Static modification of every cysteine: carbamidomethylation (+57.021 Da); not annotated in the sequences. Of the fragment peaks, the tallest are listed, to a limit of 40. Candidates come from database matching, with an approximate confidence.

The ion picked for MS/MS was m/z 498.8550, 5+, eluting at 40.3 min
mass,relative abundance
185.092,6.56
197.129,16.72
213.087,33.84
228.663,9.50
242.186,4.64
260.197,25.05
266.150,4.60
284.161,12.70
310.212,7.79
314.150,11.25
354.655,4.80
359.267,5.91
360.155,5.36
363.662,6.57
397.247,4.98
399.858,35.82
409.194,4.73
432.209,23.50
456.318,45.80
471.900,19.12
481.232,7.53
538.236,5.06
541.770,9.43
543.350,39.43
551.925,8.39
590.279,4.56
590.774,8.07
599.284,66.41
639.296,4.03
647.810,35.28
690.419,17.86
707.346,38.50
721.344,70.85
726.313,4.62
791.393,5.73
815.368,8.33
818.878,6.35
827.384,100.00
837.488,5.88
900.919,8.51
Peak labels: 260.197 -> y2 +LK | 359.267 -> y3 +V | 456.318 -> y4 +P | 228.663 -> y4^2+ | 543.350 -> y5 +S | 690.419 -> y6 +F | 837.488 -> y7 +F | 409.194 -> b3 +HRD | 538.236 -> b4 +E | 726.313 -> b6 +TS | 363.662 -> b6^2+ | 541.770 -> b9^2+ +LSR | 599.284 -> b10^2+ +D | 399.858 -> b10^3+ | 647.810 -> b11^2+ +P | 432.209 -> b11^3+ | 721.344 -> b12^2+ +F | 481.232 -> b12^3+ | 827.384 -> b14^2+ +PD | 551.925 -> b14^3+ | 900.919 -> b15^2+ +F | 242.186 -> y2-H2O | 354.655 -> b6-H2O^2+ | 590.279 -> b10-H2O^2+ | 590.774 -> b10-NH3^2+ | 818.878 -> b14-NH3^2+ | 185.092 -> SP internal | 197.129 -> PV internal | 213.087 -> DP internal | 266.150 -> SPV-H2O internal | 284.161 -> SPV internal | 310.212 -> PVL internal | 360.155 -> DPF internal | 397.247 -> SPVL internal
Call: HRDETSLSRDPFPDFFSPVLK
Probability: 0.99
Alternatives: -
Elemental formula: C113H168N30O34
Monoisotopic mass: 2489.2339 Da
Explained intensity: 88%
Bond coverage: 13 of 20
Precursor neutral mass: 2489.239 Da
Order not fixed by the main ion series: H1-D3, T5-S6, L7-R9, P13-D14, L20-K21

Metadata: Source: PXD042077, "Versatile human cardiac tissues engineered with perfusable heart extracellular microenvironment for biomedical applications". Organism(s): Sus scrofa domesticus. Recorded for this sample: material: decellularized heart extracellular matrix hydrogel. Protein digestion was performed with trypsin. Data were collected with HCD fragmentation on Q Exactive HF.